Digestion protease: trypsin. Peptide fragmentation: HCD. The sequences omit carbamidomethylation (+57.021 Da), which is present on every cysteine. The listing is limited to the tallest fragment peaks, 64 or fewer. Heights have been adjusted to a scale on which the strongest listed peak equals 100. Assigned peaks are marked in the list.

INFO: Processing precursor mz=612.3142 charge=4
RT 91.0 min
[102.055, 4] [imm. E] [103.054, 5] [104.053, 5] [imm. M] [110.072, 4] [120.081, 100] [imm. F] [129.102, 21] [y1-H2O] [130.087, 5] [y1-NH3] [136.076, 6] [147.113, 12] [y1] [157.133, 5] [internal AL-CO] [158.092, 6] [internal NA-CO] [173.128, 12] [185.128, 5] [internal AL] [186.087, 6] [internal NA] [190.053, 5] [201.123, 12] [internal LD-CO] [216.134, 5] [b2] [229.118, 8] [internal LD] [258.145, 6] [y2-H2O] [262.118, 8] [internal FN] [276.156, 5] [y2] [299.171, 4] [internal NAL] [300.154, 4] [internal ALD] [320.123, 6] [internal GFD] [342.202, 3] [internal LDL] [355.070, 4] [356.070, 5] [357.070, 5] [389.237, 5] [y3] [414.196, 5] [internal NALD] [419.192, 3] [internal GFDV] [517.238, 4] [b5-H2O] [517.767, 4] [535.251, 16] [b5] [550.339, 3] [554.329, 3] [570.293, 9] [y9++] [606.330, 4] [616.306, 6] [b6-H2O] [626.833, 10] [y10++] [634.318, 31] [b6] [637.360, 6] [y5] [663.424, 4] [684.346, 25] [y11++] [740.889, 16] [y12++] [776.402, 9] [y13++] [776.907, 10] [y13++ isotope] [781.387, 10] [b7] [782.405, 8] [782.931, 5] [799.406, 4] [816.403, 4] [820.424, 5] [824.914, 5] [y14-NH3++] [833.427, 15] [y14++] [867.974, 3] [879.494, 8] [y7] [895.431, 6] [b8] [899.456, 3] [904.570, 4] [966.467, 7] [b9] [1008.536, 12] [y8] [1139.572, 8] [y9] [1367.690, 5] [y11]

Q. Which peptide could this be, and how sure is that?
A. SKGFDVFNALDLMENKTFLEK
Est. probability: 0.99

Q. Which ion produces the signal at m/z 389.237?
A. m/z 389.237 is assigned as y3, that is, the last 3 residues (LEK), charge 1+.